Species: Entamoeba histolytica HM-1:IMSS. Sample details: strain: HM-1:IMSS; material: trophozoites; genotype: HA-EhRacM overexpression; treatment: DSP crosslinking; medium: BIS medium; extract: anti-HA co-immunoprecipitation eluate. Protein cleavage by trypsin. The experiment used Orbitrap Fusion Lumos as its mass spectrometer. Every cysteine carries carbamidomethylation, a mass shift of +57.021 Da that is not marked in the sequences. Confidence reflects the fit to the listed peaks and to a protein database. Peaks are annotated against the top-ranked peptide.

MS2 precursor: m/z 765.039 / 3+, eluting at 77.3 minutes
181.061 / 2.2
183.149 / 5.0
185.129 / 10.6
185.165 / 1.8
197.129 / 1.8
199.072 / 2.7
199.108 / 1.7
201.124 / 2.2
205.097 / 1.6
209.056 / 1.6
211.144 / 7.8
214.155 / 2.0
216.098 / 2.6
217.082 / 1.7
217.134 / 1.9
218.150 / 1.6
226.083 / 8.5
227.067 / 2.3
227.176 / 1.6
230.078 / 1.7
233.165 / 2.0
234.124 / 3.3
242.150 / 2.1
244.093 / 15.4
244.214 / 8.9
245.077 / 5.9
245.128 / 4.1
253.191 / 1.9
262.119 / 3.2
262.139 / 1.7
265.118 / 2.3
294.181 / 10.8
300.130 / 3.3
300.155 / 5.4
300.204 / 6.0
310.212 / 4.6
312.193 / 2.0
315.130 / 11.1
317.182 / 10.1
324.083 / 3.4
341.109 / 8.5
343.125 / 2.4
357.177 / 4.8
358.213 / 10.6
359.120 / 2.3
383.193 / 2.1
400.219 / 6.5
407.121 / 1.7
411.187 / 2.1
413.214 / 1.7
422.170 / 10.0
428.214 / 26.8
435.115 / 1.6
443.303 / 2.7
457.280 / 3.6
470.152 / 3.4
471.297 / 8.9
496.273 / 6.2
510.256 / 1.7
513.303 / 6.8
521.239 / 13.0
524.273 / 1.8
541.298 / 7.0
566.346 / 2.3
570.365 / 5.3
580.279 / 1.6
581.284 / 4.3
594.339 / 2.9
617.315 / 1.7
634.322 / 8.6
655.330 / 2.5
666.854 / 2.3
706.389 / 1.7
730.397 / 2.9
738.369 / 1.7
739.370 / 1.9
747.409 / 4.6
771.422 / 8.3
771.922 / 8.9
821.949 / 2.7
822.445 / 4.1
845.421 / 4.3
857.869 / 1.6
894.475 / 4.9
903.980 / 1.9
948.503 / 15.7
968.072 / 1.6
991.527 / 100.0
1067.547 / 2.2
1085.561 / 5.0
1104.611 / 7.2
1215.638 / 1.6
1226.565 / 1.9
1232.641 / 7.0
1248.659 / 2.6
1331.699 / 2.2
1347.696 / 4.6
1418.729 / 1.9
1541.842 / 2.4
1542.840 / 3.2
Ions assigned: y8 at 948.503 | b2 at 244.093 | y2 at 294.181 | y13^2 isotope at 771.922 | b3-H2O at 341.109 | b2-H2O at 226.083 | y13^2 at 771.422 | y10 at 1232.641 | y9 at 1085.561 | y15-H2O^2 at 894.475 | y14^2 isotope at 822.445 | b4-H2O at 470.152 | y13 isotope at 1542.840 | y14^2 at 821.949 | a2 at 216.098 | y13 at 1541.842 | b3 at 359.120 | b2-NH3 at 227.067 | y11 at 1331.699 | y9-H2O at 1067.547 | y4 at 510.256 | y6 at 738.369
Call: ENDEYTPLVFHPIEVTDFK [secure, 99%]
PTMs: none; Elemental formula: C106H153N23O34; Calculated mass: 2292.0950 Da; Explained intensity: 23%; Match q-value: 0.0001; Species: Entamoeba histolytica; Precursor neutral mass: 2292.095 Da